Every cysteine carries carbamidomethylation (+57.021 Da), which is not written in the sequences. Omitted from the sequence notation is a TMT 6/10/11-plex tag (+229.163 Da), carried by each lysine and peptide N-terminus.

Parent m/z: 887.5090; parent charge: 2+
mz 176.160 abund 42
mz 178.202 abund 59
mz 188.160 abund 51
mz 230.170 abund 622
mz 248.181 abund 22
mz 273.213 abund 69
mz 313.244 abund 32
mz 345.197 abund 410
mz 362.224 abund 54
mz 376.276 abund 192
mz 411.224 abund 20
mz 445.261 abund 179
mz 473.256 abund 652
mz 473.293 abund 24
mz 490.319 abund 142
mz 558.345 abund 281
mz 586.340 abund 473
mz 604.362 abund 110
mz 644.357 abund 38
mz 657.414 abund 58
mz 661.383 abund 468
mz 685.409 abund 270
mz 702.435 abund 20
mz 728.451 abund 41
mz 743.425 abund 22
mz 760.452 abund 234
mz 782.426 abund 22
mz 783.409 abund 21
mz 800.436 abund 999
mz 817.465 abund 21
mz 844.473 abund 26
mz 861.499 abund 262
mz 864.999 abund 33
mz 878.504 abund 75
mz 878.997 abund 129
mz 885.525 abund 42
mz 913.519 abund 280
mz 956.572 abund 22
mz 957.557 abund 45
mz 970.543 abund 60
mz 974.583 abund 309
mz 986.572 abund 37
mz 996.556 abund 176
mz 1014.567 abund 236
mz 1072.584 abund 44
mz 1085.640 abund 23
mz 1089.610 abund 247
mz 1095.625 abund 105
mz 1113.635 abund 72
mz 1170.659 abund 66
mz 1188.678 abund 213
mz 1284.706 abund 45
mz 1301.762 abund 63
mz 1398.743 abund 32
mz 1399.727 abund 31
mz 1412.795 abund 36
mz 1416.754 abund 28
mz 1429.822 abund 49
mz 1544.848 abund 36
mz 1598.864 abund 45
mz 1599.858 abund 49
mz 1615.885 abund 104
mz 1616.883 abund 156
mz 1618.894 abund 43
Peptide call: DQIVDLTVGNNK
Probability correct: 99%
Precursor error: -0.2 ppm | Share of listed intensity explained: 89% | Backbone bonds with an ion: 11 of 11 | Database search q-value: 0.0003 | Taxon: Homo sapiens | Observed mass: 1773.003 Da | Residues whose order the peaks leave open: none
Marked peaks:
ion	m/z
y1	376.28
y2	490.32
y3	604.36
y4	661.38
y5	760.45
y6	861.50
y7	974.58
y8	1089.61
y9	1188.68
y10	1301.76
y11	1429.82
b1	345.20
b2	473.26
b3	586.34
b4	685.41
b5	800.44
b6	913.52
b7	1014.57
b8	1113.64
b9	1170.66
b10	1284.71
b11	1398.74
y2-NH3	473.29
y4-NH3	644.36
y5-NH3	743.43
y6-NH3	844.47
y7-H2O	956.57
y7-NH3	957.56
y8-NH3	1072.58
y11-NH3	1412.80
b5-H2O	782.43
b5-NH3	783.41
b7-H2O	996.56
b8-H2O	1095.63
a2	445.26
a3	558.35
a4	657.41
a6	885.53
a7	986.57
a8	1085.64
prec-H2O(2+)	878.50
prec-NH3(2+)	879.00
whole tag	230.17

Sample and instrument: Species: Mus musculus. Recorded for this sample: run type: fraction series; material: liver; genotype: Hlcs floxed; time: 24 h fasted; tmt mix: eGFP-injected control and iCre-injected Hlcs liver knockout; fraction: 3. The enzyme used for digestion was trypsin. Instrument: Orbitrap Fusion Lumos (fragmentation by HCD).